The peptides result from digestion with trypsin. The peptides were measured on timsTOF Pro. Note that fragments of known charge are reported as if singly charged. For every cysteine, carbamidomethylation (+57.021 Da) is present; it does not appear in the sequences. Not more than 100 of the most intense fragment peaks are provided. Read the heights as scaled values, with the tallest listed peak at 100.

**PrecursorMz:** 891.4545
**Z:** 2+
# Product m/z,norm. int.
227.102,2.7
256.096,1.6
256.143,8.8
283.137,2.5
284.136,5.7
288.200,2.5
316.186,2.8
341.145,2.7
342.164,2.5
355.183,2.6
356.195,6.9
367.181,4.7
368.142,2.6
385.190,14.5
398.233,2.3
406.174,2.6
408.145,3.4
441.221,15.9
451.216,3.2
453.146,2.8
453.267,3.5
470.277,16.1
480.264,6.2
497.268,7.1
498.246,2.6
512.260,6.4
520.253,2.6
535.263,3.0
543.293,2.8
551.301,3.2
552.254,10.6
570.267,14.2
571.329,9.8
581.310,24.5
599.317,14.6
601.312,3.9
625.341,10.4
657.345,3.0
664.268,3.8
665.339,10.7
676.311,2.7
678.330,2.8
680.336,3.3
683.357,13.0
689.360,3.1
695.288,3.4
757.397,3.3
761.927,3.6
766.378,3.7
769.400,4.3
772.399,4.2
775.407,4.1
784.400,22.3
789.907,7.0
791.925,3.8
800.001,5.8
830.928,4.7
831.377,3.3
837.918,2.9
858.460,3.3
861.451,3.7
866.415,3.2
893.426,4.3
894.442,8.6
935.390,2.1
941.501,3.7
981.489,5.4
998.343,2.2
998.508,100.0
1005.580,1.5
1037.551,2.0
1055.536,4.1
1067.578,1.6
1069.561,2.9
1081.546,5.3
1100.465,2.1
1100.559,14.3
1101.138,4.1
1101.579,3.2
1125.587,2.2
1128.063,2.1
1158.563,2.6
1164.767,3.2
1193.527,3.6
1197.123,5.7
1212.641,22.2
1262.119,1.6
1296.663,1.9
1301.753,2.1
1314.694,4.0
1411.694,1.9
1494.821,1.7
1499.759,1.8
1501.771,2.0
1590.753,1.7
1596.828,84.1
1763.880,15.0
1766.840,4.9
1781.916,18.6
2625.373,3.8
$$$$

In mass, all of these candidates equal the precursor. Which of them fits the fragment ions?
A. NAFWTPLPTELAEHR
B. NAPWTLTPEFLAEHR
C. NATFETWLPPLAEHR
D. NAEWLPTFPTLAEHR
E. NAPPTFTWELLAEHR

B; NAPWTLTPEFLAEHR. How many b and y ions match? 4 for A, 13 for B, 4 for C, 4 for D and 6 for E.

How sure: 99%
Fragment matches:
227.102 → internal-PE
283.137 → b(3)
316.186 → internal-TLT
385.190 → internal-PWT
441.221 → y(3)
451.216 → b(4)-H2O
512.260 → y(4)
552.254 → b(5)-H2O
570.267 → b(5)
599.317 → internal-PWTLT
625.341 → y(5)
657.345 → y(11)++
665.339 → b(6)-H2O
683.357 → b(6)
766.378 → b(7)-H2O
772.399 → y(6)
784.400 → b(7)
789.907 → y(13)-H2O++
981.489 → y(8)-NH3
998.508 → y(8)
1081.546 → y(9)-H2O
1212.641 → y(10)
1296.663 → y(11)-NH3
1499.759 → y(12)
1590.753 → b(14)-NH3
1596.828 → y(13)